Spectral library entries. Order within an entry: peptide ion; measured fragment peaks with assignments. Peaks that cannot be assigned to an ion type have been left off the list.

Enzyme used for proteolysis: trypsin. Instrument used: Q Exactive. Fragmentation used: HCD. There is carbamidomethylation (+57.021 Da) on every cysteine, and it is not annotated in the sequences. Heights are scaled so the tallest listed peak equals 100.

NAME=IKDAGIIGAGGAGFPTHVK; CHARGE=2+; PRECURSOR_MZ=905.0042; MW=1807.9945
# mz;Intensity;Annotation
129.102;65;y(1)-H2O
209.140;5;int. HV-CO
237.134;6;int. HV
242.150;7;int. AGI
242.187;16;b(2)
244.093;19;int. DAG
244.130;5;int. KD
246.181;7;y(2)
315.167;5;int. KDA
336.166;5;int. PTH
357.176;27;int. DAGI
357.214;18;b(3)
372.188;5;int. KDAG
383.239;14;y(3)
428.252;5;b(4)
435.236;9;int. PTHV
485.273;34;b(5)
563.333;5;y(5)-H2O
570.362;23;a(6)
580.344;7;b(6)-H2O
581.341;65;y(5)
598.356;40;b(6)
683.447;6;a(7)
711.441;18;b(7)
728.407;6;y(6)
785.437;13;y(7)
839.504;6;b(9)
848.462;5;y(18)++
913.490;10;y(9)
970.510;28;y(10)
1041.550;18;y(11)
1080.565;5;y(12)-H2O
1098.569;100;y(12)
1211.652;63;y(13)
1228.672;8;b(14)
1324.733;5;y(14)
1381.767;13;y(15)
1452.787;7;y(16)
1567.824;8;y(17)
1568.817;11;y(17) 13C
Estimated confidence: 99%

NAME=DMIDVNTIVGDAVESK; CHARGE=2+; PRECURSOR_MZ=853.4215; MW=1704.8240
# mz;Intensity;Annotation
129.102;20;y(1)-H2O
130.086;9;y(1)-NH3
147.113;13;y(1)
187.108;9;int. DV-CO
198.088;5;int. NT-H2O
201.123;5;int. ID-CO
215.103;7;int. DV
216.098;11;int. NT
216.134;5;y(2)-H2O
219.080;100;a(2)
229.118;15;int. ID
234.145;25;y(2)
244.093;6;int. GDA
247.075;90;b(2)
286.140;6;int. DAV
311.171;7;int. NTI-H2O
315.166;6;int. VNT
329.145;4;int. DVN
329.183;7;int. NTI
343.161;12;int. VGDA
345.177;23;y(3)-H2O
360.159;21;b(3)
363.188;20;y(3)
428.252;6;int. VNTI
430.192;6;int. DVNT
462.256;14;y(4)
475.186;34;b(4)
533.294;31;y(5)
648.321;8;y(6)
705.341;51;y(7)
771.338;5;b(7)-H2O
804.410;44;y(8)
917.493;20;y(9)
1018.543;20;y(10)
1114.575;7;y(11)-H2O
1132.585;38;y(11)
1231.648;11;y(12)
1329.654;5;y(13)-NH3
1346.673;15;y(13)
Estimated confidence: 99%

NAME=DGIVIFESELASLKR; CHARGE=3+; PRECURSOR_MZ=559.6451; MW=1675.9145
# mz;Intensity;Annotation
120.081;100;F immonium
145.060;9;a(2)
173.056;11;b(2)
175.119;55;y(1)
185.129;11;int. LA
185.165;83;int. IV-CO
213.160;37;int. IV
217.082;17;int. ES
233.165;41;int. IF-CO
249.123;36;int. FE-CO
258.145;24;a(3)
261.159;20;int. IF
277.118;30;int. FE
286.140;64;b(3)
296.160;8;int. ELA-H2O
314.173;11;int. ELA
364.149;9;int. FES
367.197;16;b(4)-H2O
385.209;15;b(4)
452.265;11;y(8)++
503.328;25;y(4)
507.784;11;y(9)-H2O++
574.367;61;y(5)
590.328;27;y(10)++
646.861;13;y(11)++
687.448;38;y(6)
816.492;12;y(7)
903.523;67;y(8)
1032.566;63;y(9)
1179.641;52;y(10)
Estimated confidence: 99%

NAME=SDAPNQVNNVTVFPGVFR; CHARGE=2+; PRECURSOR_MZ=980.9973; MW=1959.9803
# mz;Intensity;Annotation
141.103;20;int. AP-CO
155.081;12;int. PG
169.097;38;int. AP
175.119;14;y(1)
203.067;12;b(2)
212.103;31;int. PN
322.188;13;y(2)
340.160;49;int. PNQ
575.331;100;y(5)
722.404;49;y(6)
821.451;13;y(7)
922.506;65;y(8)
1021.582;24;y(9)
1135.621;23;y(10)
1249.671;60;y(11)
1348.724;24;y(12)
1386.684;20;b(13)
Estimated confidence: 99%

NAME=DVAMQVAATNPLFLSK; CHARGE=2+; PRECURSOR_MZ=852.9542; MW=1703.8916
# mz;Intensity;Annotation
120.081;17;F immonium
129.102;24;y(1)-H2O
130.086;9;y(1)-NH3
147.113;12;y(1)
183.150;8;int. PL-CO
187.108;47;a(2)
200.140;9;int. QV-CO
211.144;9;int. PL
215.103;71;b(2)
216.135;6;y(2)-H2O
228.134;8;int. QV
234.145;18;y(2)
258.145;8;a(3)
260.107;28;int. MQ
286.140;100;b(3)
299.173;6;int. QVA
331.144;25;int. AMQ
347.229;16;y(3)
358.213;15;int. PLF
359.174;7;int. MQV
417.181;14;b(4)
430.212;6;int. VAMQ
494.298;26;y(4)
545.237;10;b(5)
704.436;40;y(6)
818.474;10;y(7)
919.524;18;y(8)
990.560;24;y(9)
1061.601;50;y(10)
1160.669;23;y(11)
1271.702;7;y(12)-NH3
1288.739;7;y(12)
Estimated confidence: 99%

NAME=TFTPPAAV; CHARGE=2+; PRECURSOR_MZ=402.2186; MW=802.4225
# mz;Intensity;Annotation
120.081;100;F immonium
171.113;25;y(2)-H2O
189.123;35;y(2)
221.129;72;a(2)
240.134;18;int. PAA
249.124;22;b(2)
266.150;86;int. PPA
278.151;11;int. TPP-H2O
296.162;6;int. TPP
337.187;34;int. PPAA
350.170;9;b(3)
357.213;8;y(4)
367.198;13;int. TPPA
429.215;6;b(4)-H2O
454.267;16;y(5)
544.279;6;b(5)
597.303;11;b(6)-H2O
615.312;7;b(6)
668.340;10;b(7)-H2O
Estimated confidence: 95%